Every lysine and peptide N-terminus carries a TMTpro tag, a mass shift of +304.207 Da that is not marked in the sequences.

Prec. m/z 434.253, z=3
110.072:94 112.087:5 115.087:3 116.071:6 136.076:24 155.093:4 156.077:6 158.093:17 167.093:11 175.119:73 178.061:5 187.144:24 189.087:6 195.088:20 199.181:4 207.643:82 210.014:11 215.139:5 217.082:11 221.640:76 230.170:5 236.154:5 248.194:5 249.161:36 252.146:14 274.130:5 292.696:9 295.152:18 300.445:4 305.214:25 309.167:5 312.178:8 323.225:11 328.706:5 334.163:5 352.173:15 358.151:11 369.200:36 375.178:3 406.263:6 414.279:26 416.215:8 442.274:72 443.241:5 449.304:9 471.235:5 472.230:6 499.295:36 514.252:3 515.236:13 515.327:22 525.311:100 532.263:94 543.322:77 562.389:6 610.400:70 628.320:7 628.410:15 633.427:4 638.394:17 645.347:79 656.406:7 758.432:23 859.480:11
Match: HTLLYGHR (confident, 99%)
Modified residues: only the fixed ones
Cleavages seen: 7 of 7
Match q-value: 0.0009
Protein's organism: Homo sapiens
Marked peaks: imm. H = 110.072, imm. R-NH3 = 112.087, imm. Y = 136.076, y1-NH3 = 158.093, int. GH-CO = 167.093, y1 = 175.119, int. TL-CO = 187.144, int. GH = 195.088, int. TL = 215.139, b1^2 = 221.640, y2-NH3 = 295.152, tag ion = 305.214, y2 = 312.178, b3^2 = 328.706, y3-NH3 = 352.173, int. YGH = 358.151, y3 = 369.200, a1 = 414.279, b1 = 442.274, int. LYGH = 471.235, y4-H2O = 514.252, y4-NH3 = 515.236, a2 = 515.327, b2-H2O = 525.311, y4 = 532.263, b2 = 543.322, y5-NH3 = 628.320, a3 = 628.410, b3-H2O = 638.394, y5 = 645.347, b3 = 656.406, y6 = 758.432, y7 = 859.480

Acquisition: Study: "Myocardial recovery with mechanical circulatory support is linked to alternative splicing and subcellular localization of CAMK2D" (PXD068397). Species sampled: Homo sapiens. The sample was digested using trypsin. Data acquired on Q Exactive HF-X. The software merged each recognised isotope cluster into one peak at charge 1.